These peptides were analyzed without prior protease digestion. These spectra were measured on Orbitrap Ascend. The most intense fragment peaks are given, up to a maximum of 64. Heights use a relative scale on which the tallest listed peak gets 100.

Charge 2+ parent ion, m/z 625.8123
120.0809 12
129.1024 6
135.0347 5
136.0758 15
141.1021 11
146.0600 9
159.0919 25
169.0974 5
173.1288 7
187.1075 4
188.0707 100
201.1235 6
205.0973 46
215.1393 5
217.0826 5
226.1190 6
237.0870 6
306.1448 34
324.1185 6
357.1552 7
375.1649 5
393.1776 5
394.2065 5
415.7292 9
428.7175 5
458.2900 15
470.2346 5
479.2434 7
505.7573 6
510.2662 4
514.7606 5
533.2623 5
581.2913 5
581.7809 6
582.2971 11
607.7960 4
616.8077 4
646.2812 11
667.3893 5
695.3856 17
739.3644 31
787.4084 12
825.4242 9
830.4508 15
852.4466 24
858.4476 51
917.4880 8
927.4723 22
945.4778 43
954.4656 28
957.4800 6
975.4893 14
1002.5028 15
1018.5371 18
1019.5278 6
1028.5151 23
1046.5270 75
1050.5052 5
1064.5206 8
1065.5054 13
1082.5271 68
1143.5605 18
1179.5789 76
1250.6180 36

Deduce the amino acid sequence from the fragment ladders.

Precursor (2+) at m/z 625.8123: neutral mass 1249.610 Da.

With water plus a proton (19.018) as the starting point, the y ladder from the C-terminus reads:
y1 205.0973: +186.0795 = W
y2 306.1448: +101.0475 = T
y3 393.1776: +87.0328 = S
y ion 825.4242: +432.2466 = a gap (residues unknown)
y ion 954.4656: +129.0414 = E
y ion 1082.5271: +128.0615 = Q
y ion 1179.5789: +97.0518 = P
The whole peptide (MH+) lies 71.04 above the last y ion, matching A

b series (read from the N-terminus; start 1.007, a proton):
b2 169.0974: +168.0901 = a gap that may be A + P (this step gives no order)
b ion 582.2971: +413.1997 = a gap (residues unknown)
b ion 695.3856: +113.0885 = L/I
b ion 858.4476: +163.0620 = Y
b ion 945.4778: +87.0302 = S
b ion 1046.5270: +101.0492 = T
From the final b ion to the whole peptide (MH+ minus water): 186.08 = W

Across the two ladders, b 582.2971 to the complement of y 825.4242: 156.10 = R

The matched sequence, APQERLYSTW, has a theoretical mass of 1249.609 Da. The ladders do not distinguish L from I.

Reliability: almost certain
Assigned peaks: 205.0973 [y1] | 306.1448 [y2] | 393.1776 [y3] | 825.4242 [y6] | 954.4656 [y7] | 1082.5271 [y8] | 1179.5789 [y9] | 169.0974 [b2] | 582.2971 [b5] | 695.3856 [b6] | 858.4476 [b7] | 945.4778 [b8] | 1046.5270 [b9] | 375.1649 [y3-H2O] | 1064.5206 [y8-H2O] | 1065.5054 [y8-NH3] | 581.2913 [y9-H2O²⁺] | 581.7809 [y9-NH3²⁺] | 927.4723 [b8-H2O] | 1028.5151 [b9-H2O] | 514.7606 [b9-H2O²⁺] | 141.1021 [a2] | 667.3893 [a6] | 830.4508 [a7] | 917.4880 [a8] | 1018.5371 [a9] | 616.8077 [precursor-H2O²⁺] | 1250.6180 [precursor] | 226.1190 [internal PQ] | 787.4084 [internal PQERLY] | 136.0758 [Y immonium] | 159.0919 [W immonium]